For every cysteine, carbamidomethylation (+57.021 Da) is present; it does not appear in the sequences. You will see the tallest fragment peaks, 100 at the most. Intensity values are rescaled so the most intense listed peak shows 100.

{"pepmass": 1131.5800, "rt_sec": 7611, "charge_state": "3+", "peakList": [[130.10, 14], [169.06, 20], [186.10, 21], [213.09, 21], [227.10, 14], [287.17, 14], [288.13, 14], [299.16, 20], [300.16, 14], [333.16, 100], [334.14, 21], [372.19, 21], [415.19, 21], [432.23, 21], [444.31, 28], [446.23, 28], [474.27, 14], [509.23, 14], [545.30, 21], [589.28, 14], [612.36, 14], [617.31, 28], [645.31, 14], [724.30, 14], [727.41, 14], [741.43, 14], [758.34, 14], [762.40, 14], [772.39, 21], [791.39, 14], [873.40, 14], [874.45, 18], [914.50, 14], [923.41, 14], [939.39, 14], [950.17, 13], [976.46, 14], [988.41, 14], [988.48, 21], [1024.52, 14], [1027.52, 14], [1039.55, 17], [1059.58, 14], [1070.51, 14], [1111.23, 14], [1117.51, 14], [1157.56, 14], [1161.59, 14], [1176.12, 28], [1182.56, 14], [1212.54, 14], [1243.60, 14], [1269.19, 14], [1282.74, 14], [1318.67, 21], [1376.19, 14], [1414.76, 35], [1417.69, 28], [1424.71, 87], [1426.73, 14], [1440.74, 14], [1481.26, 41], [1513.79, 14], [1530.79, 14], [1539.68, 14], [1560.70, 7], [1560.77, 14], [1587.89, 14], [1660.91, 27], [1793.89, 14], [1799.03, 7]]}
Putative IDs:
- ANFVLPDVGEFLDDVTFVELQREEADALIK: 0.90
PTMs: none
Precursor error: -0.2 ppm
Explained intensity: 39%
Backbone bonds with an ion: 10 of 29
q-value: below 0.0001
Fragment assignments:
ion	m/z
y(4)	444.31
y(12)	1414.76
y(14)	1660.91
y(20)++	1176.12
y(23)++	1318.67
y(24)++	1376.19
y(25)++	1424.71
y(26)++	1481.26
y(27)++	1530.79
b(3)	333.16
b(4)	432.23
b(13)	1417.69
y(6)-H2O	612.36
b(2)-NH3	169.06
b(4)-NH3	415.19
b(10)-H2O	1024.52
internal GEF	334.14

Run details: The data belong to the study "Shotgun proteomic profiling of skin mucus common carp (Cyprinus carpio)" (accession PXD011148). The analysed material came from Cyprinus carpio. Conditions of this sample: material: skin mucus; treatment: non-exposed control; group: non-exposed control. The protease used was trypsin. The instrument used was TripleTOF 5600.